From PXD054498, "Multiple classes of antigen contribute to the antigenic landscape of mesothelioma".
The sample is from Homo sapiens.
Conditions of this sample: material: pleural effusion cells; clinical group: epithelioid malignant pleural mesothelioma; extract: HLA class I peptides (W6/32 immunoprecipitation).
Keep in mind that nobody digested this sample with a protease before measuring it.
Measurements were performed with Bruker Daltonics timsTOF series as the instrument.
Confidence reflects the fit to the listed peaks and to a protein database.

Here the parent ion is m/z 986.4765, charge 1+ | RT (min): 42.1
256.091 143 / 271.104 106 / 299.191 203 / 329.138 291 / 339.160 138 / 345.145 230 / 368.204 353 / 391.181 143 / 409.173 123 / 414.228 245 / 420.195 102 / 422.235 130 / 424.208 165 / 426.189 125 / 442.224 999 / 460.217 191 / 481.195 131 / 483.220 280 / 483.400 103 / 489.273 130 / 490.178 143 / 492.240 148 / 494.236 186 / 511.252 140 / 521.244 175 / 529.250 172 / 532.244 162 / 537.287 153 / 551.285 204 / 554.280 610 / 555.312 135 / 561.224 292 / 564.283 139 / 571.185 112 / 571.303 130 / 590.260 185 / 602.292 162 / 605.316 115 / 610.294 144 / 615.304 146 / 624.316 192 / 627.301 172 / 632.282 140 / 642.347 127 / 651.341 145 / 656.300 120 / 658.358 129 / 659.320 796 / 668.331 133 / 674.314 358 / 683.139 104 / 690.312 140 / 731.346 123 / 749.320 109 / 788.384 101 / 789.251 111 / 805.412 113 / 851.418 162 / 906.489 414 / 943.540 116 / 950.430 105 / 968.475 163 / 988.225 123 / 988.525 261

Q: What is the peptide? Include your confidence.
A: DAAALISYY
Estimated confidence: firm, 99%
Other candidates: none

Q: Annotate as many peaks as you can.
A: 329.138: b4; 345.145: y2; 424.208: b5-H2O; 442.224: b5; 555.312: b6; 642.347: b7; 658.358: y5; 805.412: b8; 968.475: precursor-H2O

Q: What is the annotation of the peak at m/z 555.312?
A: Assignment for m/z 555.312: b6, i.e. the first 6 residues (DAAALI), charge 1+.